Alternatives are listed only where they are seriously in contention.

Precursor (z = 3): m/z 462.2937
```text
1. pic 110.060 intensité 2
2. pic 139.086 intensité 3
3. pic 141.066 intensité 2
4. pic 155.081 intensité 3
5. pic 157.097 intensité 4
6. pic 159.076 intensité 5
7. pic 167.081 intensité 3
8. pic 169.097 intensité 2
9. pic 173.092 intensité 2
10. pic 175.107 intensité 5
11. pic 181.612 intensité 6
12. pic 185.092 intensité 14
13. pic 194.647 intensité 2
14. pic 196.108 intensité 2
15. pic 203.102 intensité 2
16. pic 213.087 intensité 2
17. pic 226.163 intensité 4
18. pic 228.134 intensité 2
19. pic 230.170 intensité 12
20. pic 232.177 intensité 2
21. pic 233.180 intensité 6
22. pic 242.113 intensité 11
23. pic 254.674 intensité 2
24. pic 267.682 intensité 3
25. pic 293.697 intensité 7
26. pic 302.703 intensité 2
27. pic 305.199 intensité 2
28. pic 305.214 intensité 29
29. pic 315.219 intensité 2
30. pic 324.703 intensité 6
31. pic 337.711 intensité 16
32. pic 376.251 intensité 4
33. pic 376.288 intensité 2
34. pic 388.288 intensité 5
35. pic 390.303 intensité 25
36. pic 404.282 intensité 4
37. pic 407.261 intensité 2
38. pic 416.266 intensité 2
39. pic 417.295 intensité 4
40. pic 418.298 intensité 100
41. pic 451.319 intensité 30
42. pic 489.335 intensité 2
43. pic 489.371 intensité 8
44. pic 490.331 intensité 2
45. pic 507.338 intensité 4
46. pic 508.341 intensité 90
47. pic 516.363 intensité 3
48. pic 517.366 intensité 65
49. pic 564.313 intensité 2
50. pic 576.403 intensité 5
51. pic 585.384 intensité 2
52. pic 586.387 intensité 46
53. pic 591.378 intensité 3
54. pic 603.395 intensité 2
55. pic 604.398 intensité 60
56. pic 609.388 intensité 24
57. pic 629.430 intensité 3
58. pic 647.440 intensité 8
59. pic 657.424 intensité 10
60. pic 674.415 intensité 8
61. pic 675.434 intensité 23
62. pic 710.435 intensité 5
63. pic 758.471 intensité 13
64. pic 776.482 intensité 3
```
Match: (tmtpro)-LVSATTGK(tmtpro)
Estimated probability: 99%
Molecular formula: C49[13C]14H111N11[15N]4O18
Theoretical neutral mass: 1383.8583 Da
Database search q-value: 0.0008
Source protein: Angio-associated migratory cell protein (AAMP, Q13685)
Taxon: Homo sapiens
Precursor neutral mass: 1383.859 Da
Order not fixed by the main ion series: none
Peak annotations:
mz,ion
141.066,SA-H2O internal
155.081,AT-H2O internal
159.076,SA internal
173.092,AT internal
175.107,TT-CO internal
185.092,TT-H2O internal
203.102,TT internal
226.163,y1 2+
254.674,y2 2+
305.199,y3 2+
305.214,tag ion
390.303,a1
418.298,b1
451.319,y1
489.371,a2
490.331,y2-H2O
508.341,y2
517.366,b2
576.403,a3
586.387,b3-H2O
591.378,y3-H2O
604.398,b3
609.388,y3
647.440,a4
657.424,b4-H2O
675.434,b4
710.435,y4
758.471,b5-H2O
776.482,b5

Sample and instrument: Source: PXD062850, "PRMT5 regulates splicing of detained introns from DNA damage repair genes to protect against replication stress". Organism(s): Homo sapiens. Conditions of this sample: material: Merkel cell carcinoma cells. The digestion used trypsin. For these measurements the instrument was Orbitrap Eclipse and fragmentation was done by HCD.